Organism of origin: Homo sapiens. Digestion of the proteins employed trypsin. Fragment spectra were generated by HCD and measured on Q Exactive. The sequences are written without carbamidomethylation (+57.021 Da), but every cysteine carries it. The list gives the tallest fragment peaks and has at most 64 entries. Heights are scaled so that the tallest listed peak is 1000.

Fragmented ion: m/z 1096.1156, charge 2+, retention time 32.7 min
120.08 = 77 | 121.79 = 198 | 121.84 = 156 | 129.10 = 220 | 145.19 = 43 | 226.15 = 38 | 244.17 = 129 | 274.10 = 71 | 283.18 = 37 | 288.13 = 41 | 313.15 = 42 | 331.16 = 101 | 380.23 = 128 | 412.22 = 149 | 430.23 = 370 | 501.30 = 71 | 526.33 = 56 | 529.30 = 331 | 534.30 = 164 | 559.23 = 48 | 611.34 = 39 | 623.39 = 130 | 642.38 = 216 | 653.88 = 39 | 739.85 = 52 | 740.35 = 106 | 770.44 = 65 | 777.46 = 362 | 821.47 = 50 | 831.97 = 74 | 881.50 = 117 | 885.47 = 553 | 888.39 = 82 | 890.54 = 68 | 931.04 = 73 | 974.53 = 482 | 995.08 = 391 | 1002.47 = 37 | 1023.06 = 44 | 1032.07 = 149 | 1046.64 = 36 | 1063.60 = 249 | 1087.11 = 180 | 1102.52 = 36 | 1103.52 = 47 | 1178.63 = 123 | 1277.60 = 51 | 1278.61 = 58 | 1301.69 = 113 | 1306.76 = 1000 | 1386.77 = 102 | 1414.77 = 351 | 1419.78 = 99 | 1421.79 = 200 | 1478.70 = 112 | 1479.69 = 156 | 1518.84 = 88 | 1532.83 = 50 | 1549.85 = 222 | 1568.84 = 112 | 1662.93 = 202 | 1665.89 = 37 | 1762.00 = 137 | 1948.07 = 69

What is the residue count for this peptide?
Number of residues: 20.

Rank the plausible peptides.
SDKVVIQDPYRLPGPPGKPK
How sure: 0.99

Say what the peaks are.
y1-18: 129.10
y2-18: 226.15
y2: 244.17
internal PGK: 283.18
b3-18: 313.15
b3: 331.16
internal PPGK: 380.23
b4-18: 412.22
b4: 430.23
a5: 501.30
y5: 526.33
b5: 529.30
internal PGPPGK: 534.30
y6: 623.39
b6: 642.38
y12^2+: 653.88
b7: 770.44
y8: 777.46
y15^2+: 831.97
y16^2+: 881.50
b8: 885.47
y9: 890.54
y17^2+: 931.04
b18^2+: 974.53
y18^2+: 995.08
b19^2+: 1023.06
y10: 1046.64
precursor-18^2+: 1087.11
b11: 1301.69
y12: 1306.76
a12: 1386.77
b12: 1414.77
y13: 1421.79
y14-17: 1532.83
y14: 1549.85
b14: 1568.84
y15: 1662.93
b15: 1665.89
y16: 1762.00
b18: 1948.07

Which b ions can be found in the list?
b3, b4, b5, b6, b7, b8, b11, b12, b14, b15, b18 and b19.